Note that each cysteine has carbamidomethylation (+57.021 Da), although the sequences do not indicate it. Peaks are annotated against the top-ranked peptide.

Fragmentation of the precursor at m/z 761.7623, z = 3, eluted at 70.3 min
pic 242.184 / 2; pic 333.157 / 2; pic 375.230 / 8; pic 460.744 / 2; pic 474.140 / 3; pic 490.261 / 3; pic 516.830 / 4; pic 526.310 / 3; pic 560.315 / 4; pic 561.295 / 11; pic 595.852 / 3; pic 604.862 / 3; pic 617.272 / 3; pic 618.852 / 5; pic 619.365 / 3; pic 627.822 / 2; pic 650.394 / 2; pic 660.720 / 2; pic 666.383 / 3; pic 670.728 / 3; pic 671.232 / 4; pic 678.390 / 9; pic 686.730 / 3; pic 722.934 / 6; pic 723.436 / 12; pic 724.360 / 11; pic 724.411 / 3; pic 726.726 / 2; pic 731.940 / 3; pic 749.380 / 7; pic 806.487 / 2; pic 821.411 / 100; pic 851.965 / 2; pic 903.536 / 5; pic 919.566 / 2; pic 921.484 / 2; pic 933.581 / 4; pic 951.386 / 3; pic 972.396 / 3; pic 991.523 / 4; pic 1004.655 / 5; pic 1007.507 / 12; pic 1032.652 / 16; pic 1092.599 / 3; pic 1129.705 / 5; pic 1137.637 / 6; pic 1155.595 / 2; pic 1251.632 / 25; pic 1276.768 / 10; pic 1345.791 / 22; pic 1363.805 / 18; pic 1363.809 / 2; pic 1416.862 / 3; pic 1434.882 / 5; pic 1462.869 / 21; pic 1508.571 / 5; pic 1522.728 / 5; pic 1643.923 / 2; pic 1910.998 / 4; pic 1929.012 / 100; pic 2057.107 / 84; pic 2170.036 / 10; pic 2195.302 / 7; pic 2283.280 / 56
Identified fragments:
mz,ion
375.230,y3
490.261,y4
561.295,y5
724.360,y6
821.411,y7
460.744,y8++
1007.507,y9
1251.632,y11
851.965,y15++
1929.012,y17
2057.107,y18
933.581,b8
1032.652,b9
516.830,b9++
1129.705,b10
1276.768,b11
1363.809,b12
1462.869,b13
731.940,b13++
1910.998,y17-H2O
1345.791,b12-H2O
722.934,b13-H2O++
1004.655,a9
1434.882,a13
2283.280,p
242.184,IK internal
678.390,PERPVV internal
Putative IDs:
1. IIKPERPVVPFSVPYADSLR, 0.99
Modified residues: none
Elemental formula: C107H171N27O28
Calculated mass: 2282.2787 Da
Protein match: Apolipoprotein M (A0A8D0AQM8)
Location: 51-70
Precursor neutral mass: 2282.265 Da
Order taken from the database: P4-E5, R6-V8, S18-R20

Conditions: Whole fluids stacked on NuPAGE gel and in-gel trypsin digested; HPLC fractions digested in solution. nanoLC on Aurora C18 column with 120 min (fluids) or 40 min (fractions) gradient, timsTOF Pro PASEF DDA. Proteolysis: trypsin. Instrument for these spectra: timsTOF Pro.